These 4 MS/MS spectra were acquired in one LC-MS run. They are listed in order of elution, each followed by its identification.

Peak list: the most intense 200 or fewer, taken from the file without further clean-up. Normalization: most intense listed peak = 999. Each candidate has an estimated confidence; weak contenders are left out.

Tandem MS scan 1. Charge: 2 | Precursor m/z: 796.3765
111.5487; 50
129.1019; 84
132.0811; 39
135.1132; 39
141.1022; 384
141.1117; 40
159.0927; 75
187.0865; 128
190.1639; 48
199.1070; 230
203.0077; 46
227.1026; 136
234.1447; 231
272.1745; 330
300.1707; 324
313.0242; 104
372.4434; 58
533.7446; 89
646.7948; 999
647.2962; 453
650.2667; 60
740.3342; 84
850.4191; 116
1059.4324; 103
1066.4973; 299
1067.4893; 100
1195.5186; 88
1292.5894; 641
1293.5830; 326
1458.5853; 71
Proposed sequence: LWPESETEKEESK [strong, 90%]
Modifications: none
Molecular formula: C69H106N16O27
Precursor error: -1.8 ppm
Cleavages seen: 5 of 12
Species: Homo sapiens
Fragment matches: 646.7948: y11++ | 1292.5894: y11+ | 647.2962: y11++ iso1 | 272.1745: a2+ | 1293.5830: y11+ iso1 | 300.1707: b2+ | 1066.4973: y9+ | 234.1447: y2+ | 199.1070: int(PE-CO) | 227.1026: int(PE) | 850.4191: y7+ | 533.7446: y9++ | 1195.5186: y10+ | 129.1019: y1-H2O+ | 159.0927: imm. W

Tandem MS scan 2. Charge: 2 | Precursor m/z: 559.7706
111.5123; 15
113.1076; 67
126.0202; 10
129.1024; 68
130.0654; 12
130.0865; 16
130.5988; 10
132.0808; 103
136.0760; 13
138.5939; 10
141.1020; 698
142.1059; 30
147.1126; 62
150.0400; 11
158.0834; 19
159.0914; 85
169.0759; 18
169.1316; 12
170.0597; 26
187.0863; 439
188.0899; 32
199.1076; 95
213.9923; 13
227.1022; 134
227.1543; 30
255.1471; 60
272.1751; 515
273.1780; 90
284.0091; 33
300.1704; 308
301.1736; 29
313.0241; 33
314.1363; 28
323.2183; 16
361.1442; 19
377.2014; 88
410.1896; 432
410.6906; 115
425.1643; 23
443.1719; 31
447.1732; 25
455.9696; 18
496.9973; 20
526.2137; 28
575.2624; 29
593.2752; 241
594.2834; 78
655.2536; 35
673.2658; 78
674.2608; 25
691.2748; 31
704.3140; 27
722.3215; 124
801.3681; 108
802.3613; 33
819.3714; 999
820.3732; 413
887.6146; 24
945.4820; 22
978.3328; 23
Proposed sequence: LWPESETEK [very strong, 98%]
Modifications: none
Molecular formula: C50H75N11O18
Precursor error: -2.2 ppm
Cleavages seen: 5 of 8
Species: Homo sapiens
Fragment matches: 819.3714: y7+ | 272.1751: a2+ | 410.1896: y7++ | 820.3732: y7+ iso1 | 300.1704: b2+ | 593.2752: y5+ | 227.1022: int(PE) | 722.3215: y6+ | 410.6906: y7++ iso1 | 801.3681: y7-H2O+ | 199.1076: int(PE-CO) | 273.1780: a2+ iso1 | 377.2014: y3+ | 159.0914: imm. W | 673.2658: int(PESETE) | 594.2834: y5+ iso1 | 129.1024: y1-H2O+ | 147.1126: y1+ | 301.1736: b2+ iso1 | 575.2624: y5-H2O+ | 314.1363: int(PES) | 704.3140: y6-H2O+ | 447.1732: int(ESET) | 130.0865: y1-NH3+

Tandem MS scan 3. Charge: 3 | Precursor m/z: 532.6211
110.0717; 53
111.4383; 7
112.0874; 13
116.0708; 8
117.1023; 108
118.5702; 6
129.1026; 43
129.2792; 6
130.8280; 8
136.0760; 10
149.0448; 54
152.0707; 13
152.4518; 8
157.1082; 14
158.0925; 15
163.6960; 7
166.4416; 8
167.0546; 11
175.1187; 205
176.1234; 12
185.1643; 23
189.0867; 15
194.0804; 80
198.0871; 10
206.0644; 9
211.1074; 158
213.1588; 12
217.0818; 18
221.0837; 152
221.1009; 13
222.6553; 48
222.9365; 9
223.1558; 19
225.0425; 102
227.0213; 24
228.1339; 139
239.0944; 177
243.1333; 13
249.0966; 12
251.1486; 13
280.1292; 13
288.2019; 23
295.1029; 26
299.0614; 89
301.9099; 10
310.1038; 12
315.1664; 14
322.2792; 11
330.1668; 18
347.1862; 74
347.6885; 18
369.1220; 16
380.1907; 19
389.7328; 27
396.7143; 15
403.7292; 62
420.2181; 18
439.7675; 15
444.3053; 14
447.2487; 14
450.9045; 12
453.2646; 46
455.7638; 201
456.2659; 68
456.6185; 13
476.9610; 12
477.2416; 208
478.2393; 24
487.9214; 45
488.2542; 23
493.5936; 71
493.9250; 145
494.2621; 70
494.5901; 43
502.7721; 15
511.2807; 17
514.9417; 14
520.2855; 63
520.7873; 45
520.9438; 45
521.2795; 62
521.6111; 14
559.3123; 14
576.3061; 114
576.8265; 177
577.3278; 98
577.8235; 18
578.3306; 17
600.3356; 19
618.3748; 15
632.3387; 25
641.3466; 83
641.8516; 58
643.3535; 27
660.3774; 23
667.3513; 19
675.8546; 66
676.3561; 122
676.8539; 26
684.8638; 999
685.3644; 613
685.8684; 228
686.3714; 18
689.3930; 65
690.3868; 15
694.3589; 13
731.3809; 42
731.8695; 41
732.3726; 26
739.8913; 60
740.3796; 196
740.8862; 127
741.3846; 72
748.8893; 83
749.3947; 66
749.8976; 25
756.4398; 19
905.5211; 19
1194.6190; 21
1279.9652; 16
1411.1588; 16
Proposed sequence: VQSELEHLSELRR [very strong, 99%]
Modifications: none
Molecular formula: C67H114N22O23
Precursor error: -0.8 ppm
Cleavages seen: 9 of 12
Species: Homo sapiens
Fragment matches: 684.8638: y11++ | 685.3644: y11++ iso1 | 685.8684: y11++ iso2 | 175.1187: y1+ | 455.7638: y7++ | 740.3796: y12-NH3++ | 576.8265: y9++ | 211.1074: b2-NH3+ | 228.1339: b2+ | 740.8862: y12-NH3++ iso1 | 676.3561: y11-NH3++ | 577.3278: y9++ iso1 | 748.8893: y12++ | 641.3466: y10++ | 741.3846: y12-NH3++ iso2 | 456.2659: y7++ iso1 | 749.3947: y12++ iso1 | 675.8546: y11-H2O++ | 520.2855: y8++ | 739.8913: y12-H2O++ | 641.8516: y10++ iso1 | 110.0717: imm. H | 222.6553: y3++ | 520.7873: y8++ iso1 | 643.3535: y5-NH3+ | 676.8539: y11-NH3++ iso1 | 749.8976: y12++ iso2 | 632.3387: y10-H2O++ | 660.3774: y5+ | 756.4398: y6-NH3+ | 380.1907: int(LEH) | 223.1558: int(HL-CO) | 217.0818: int(SE) | 330.1668: int(SEL) | 686.3714: y11++ iso3 | 511.2807: y8-H2O++ | 158.0925: y1-NH3+ | 189.0867: int(SE-CO) | 157.1082: y1-H2O+ | 447.2487: y7-NH3++ | 444.3053: y3+ | 315.1664: b3+ | 243.1333: int(EL) | 112.0874: imm. R-NH3 | 251.1486: int(HL) | 176.1234: y1+ iso1

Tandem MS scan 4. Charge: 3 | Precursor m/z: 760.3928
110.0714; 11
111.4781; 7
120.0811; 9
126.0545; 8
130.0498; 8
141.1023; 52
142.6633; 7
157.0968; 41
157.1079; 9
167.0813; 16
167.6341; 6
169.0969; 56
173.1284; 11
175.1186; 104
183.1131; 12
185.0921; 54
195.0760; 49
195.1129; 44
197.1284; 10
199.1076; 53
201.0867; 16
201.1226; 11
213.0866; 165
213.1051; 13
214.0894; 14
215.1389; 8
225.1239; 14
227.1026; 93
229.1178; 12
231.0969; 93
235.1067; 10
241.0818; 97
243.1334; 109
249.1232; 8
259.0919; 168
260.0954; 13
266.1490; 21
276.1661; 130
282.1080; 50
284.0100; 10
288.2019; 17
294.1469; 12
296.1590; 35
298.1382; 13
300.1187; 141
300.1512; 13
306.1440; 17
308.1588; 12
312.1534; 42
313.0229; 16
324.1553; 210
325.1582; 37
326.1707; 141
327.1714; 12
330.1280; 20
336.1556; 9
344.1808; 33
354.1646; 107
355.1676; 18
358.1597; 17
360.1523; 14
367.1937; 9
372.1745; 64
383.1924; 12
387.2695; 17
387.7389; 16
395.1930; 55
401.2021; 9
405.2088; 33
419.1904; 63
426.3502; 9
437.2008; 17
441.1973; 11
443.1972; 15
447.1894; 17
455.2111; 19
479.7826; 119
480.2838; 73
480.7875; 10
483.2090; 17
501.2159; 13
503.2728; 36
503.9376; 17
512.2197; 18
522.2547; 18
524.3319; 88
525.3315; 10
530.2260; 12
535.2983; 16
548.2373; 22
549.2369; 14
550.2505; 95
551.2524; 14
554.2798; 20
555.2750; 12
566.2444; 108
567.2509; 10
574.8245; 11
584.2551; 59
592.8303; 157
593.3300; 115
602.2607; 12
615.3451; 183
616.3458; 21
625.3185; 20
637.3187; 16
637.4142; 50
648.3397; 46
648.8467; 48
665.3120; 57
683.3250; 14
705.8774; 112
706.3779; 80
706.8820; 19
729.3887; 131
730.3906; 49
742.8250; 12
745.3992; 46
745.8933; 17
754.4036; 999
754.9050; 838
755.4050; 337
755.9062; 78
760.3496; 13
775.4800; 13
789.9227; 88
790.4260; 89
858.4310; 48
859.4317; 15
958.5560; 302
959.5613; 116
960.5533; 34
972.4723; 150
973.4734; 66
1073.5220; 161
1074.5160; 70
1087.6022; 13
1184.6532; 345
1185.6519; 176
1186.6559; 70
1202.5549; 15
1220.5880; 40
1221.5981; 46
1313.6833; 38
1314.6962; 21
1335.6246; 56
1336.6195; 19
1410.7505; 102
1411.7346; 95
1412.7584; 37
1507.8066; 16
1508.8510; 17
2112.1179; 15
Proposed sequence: EELETVAPPEPEPSHIHVLR [very strong, 99%]
Modifications: none
Molecular formula: C101H159N27O33
Precursor error: -1.2 ppm
Cleavages seen: 17 of 19
Species: Homo sapiens
Fragment matches: 754.4036: y13++ | 754.9050: y13++ iso1 | 1184.6532: y10+ | 755.4050: y13++ iso2 | 958.5560: y8+ | 324.1553: int(PPE) | 1185.6519: y10+ iso1 | 259.0919: b2+ | 592.8303: y10++ | 479.7826: y8++ | 959.5613: y8+ iso1 | 593.3300: y10++ iso1 | 705.8774: y12++ | 243.1334: int(EL) | 354.1646: b3-H2O+ | 175.1186: y1+ | 1410.7505: y12+ | 241.0818: b2-H2O+ | 550.2505: int(PPEPE) | 227.1026: int(PE) | 231.0969: a2+ | 790.4260: y14++ iso1 | 524.3319: y4+ | 789.9227: y14++ | 706.3779: y12++ iso1 | 755.9062: y13++ iso3 | 480.2838: y8++ iso1 | 1186.6559: y10+ iso2 | 372.1745: b3+ | 584.2551: b5-H2O+ | 169.0969: int(AP) | 395.1930: int(APPE) | 185.0921: int(PS) | 199.1076: int(PE-CO) | 141.1023: int(AP-CO) | 637.4142: y5+ | 648.8467: y11-NH3++ | 745.3992: y13-H2O++ | 648.3397: y11-H2O++ | 195.1129: int(PP) | 157.0968: int(PS-CO) | 1313.6833: y11+ | 325.1582: int(PPE) iso1 | 344.1808: a3+ | 1314.6962: y11+ iso1 | 266.1490: int(APP) | 706.8820: y12++ iso2 | 355.1676: b3-H2O+ iso1 | 306.1440: int(PPE-H2O) | 387.2695: y3+ | 483.2090: b4-H2O+ | 288.2019: y2+ | 167.0813: int(PS-H2O) | 535.2983: y9-H2O++ | 387.7389: y6++ | 1507.8066: y13+ | 225.1239: int(EL-H2O) | 683.3250: b6-H2O+ | 551.2524: int(PPEPE) iso1 | 1087.6022: y9+ | 501.2159: b4+ | 260.0954: b2+ iso1 | 602.2607: b5+ | 183.1131: int(TV-H2O) | 201.1226: int(TV) | 173.1284: int(TV-CO) | 110.0714: imm. H | 525.3315: y4+ iso1 | 480.7875: y8++ iso2 | 157.1079: y1-H2O+ | 401.2021: int(ETVA) | 215.1389: int(EL-CO)

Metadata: The biological source of the sample is Homo sapiens. The proteins were cleaved with trypsin. Dissociation method: HCD.